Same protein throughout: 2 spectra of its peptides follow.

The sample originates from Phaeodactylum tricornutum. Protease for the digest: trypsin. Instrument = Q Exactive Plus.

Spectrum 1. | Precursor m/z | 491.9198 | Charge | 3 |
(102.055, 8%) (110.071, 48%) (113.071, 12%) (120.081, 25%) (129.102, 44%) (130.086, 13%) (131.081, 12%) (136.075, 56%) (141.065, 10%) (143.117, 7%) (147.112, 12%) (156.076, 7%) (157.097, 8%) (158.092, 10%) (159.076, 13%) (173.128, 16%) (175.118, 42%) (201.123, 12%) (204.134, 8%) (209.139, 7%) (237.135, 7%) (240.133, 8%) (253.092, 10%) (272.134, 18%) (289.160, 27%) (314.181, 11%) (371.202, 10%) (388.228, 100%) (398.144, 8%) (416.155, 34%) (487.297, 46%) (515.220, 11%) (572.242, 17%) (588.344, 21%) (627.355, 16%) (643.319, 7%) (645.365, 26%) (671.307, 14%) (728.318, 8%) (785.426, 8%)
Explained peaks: 388.228 (y(3)+) | 136.075 (immonium Y) | 110.071 (immonium H) | 487.297 (y(4)+) | 129.102 (VG-CO internal) | 175.118 (y(1)+) | 416.155 (b(3)+) | 289.160 (y(2)+) | 645.365 (y(6)+) | 588.344 (y(5)+) | 272.134 (y(2)-NH3+) | 572.242 (b(5)+) | 627.355 (y(6)-H2O+) | 173.128 (TV-CO internal) | 671.307 (b(6)+) | 159.076 (GT internal) | 201.123 (TV internal) | 131.081 (GT-CO internal) | 314.181 (y(6)-H2O++) | 515.220 (b(4)+) | 371.202 (y(3)-NH3+) | 158.092 (y(1)-NH3+) | 253.092 (DH internal) | 141.065 (GT-H2O internal) | 398.144 (b(3)-H2O+) | 157.097 (VG internal) | 785.426 (y(8)-H2O+) | 237.135 (HV internal) | 209.139 (HV-CO internal) | 643.319 (a(6)+)
Suggested sequence: YDHVGVGTGTVVNR - 0.99

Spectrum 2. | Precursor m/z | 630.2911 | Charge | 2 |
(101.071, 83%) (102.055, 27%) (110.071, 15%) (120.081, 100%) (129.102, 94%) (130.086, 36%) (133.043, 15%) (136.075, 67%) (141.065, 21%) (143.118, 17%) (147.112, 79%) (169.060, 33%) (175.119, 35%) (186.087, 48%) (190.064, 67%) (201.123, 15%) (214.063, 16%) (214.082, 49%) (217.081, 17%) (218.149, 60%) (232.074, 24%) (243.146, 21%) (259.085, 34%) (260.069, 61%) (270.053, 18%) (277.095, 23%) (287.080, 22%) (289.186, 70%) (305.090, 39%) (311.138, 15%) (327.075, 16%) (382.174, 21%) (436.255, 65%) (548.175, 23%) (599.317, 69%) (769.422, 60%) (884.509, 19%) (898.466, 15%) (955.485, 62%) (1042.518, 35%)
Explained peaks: 120.081 (immonium F) | 129.102 (y(1)-H2O+) | 147.112 (y(1)+) | 289.186 (y(3)+) | 599.317 (y(5)+) | 136.075 (immonium Y) | 190.064 (a(1)+) | 436.255 (y(4)+) | 955.485 (y(9)+) | 769.422 (y(7)+) | 218.149 (y(2)+) | 305.090 (b(2)+) | 130.086 (y(1)-NH3+) | 1042.518 (y(10)+) | 102.055 (immonium E) | 548.175 (b(5)+) | 277.095 (a(2)+) | 287.080 (b(2)-H2O+) | 382.174 (YFA internal) | 201.123 (y(2)-NH3+) | 311.138 (YF internal) | 133.043 (immonium C(cam)) | 898.466 (y(8)+)
Suggested sequence: (cam)-C(cam)SGEGIYFAAK - 0.90

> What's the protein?
Geranylgeranyl diphosphate reductase, chloroplastic (PTTT1_LOCUS1495, A0A8J9T4A5).

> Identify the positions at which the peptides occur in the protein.
YDHVGVGTGTVVNR (157-170), CSGEGIYFAAK (227-237).

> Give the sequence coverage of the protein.
25 of 362 amino acid residues (7%).